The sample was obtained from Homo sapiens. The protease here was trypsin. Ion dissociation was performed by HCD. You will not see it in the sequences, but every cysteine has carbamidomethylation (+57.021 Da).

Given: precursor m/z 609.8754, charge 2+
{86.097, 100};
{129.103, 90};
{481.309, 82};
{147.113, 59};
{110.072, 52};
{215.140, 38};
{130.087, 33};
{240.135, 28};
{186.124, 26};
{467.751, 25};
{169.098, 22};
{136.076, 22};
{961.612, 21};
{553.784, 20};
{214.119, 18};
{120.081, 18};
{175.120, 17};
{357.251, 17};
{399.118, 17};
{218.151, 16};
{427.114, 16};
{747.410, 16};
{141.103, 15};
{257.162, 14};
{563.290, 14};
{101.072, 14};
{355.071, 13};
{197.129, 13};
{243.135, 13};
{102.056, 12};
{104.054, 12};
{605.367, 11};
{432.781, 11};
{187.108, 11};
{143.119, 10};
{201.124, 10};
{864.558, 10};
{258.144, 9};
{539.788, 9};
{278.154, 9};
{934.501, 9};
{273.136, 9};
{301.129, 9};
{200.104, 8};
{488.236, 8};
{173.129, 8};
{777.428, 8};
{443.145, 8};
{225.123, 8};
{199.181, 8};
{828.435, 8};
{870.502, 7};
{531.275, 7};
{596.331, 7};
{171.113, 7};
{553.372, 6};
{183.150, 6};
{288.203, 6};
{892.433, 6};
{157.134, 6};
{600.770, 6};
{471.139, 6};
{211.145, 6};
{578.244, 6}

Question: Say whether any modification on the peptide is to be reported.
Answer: No reportable modification.

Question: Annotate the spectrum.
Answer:
- 147.113: y1+ +K
- 357.251: y3+ +PL
- 553.372: y5+ +PV
- 864.558: y8+ +PLT
- 432.781: y8++
- 961.612: y9+ +P
- 481.309: y9++
- 258.144: b2+ +KE
- 129.103: y1-H2O+
- 130.087: y1-NH3+
- 240.135: b2-H2O+
- 605.367: int(PPLTPV)
- 86.097: immonium L/I
- 102.056: immonium E

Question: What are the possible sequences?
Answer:
1) KEPPLTPVPLK: 99%

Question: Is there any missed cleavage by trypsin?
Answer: 1, located after K1.

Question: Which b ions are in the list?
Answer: b2.